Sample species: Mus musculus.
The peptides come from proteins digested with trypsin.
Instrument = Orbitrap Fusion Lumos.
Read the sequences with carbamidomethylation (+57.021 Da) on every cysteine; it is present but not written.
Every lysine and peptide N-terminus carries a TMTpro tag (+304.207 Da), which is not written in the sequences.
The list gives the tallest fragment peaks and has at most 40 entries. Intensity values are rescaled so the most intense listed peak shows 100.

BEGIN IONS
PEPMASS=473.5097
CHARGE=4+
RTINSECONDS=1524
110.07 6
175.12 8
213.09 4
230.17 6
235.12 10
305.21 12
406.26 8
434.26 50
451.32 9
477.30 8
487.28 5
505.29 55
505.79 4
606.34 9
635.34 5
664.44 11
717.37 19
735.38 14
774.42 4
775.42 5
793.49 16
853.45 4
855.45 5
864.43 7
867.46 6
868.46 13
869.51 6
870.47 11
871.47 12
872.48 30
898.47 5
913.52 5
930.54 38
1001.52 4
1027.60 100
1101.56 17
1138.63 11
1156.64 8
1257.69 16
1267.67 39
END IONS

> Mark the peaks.
175.12 y1
664.44 y3
793.49 y4
930.54 y5
1027.60 y6
1156.64 y7
1257.69 y8
434.26 b1
505.29 b2
735.38 b4
864.43 b5
913.52 y5-NH3
505.79 y6-NH3++
1138.63 y7-H2O
487.28 b2-H2O
717.37 b4-H2O
406.26 a1
477.30 a2
606.34 a3
235.12 internal-PH
110.07 immonium H
305.21 tag ion

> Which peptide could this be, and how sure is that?
EAETEPHEGKR, probability 99%